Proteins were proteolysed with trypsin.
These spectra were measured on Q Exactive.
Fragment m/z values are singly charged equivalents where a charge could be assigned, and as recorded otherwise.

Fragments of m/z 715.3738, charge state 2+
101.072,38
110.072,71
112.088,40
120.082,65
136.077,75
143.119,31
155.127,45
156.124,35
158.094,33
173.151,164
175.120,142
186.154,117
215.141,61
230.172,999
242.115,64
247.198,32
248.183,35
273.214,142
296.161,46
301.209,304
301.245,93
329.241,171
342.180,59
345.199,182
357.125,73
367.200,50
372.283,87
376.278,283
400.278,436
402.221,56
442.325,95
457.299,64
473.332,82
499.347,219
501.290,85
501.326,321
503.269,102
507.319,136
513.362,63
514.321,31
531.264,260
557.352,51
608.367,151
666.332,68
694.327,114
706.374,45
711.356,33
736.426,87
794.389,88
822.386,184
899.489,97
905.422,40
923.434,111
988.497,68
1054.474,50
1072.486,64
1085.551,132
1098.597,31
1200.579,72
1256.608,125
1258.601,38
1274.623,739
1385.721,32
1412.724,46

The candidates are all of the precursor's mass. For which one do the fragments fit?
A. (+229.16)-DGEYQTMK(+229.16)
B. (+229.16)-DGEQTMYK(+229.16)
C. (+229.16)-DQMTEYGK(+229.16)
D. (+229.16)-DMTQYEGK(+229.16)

Result: A, (+229.16)-DGEYQTMK(+229.16).

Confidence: 99%
Matched peaks: [(230.172, "whole tag"), (376.278, "y1"), (531.264, "b3"), (822.386, "b5"), (345.199, "b1"), (608.367, "y3"), (507.319, "y2"), (1085.551, "y7"), (694.327, "b4"), (923.434, "b6"), (503.269, "a3"), (899.489, "y5"), (794.389, "a5"), (736.426, "y4"), (136.077, "imm. Y"), (666.332, "a4"), (402.221, "b2"), (1054.474, "b7"), (706.374, "precursor-H2O^2"), (905.422, "b6-H2O"), (101.072, "imm. Q")]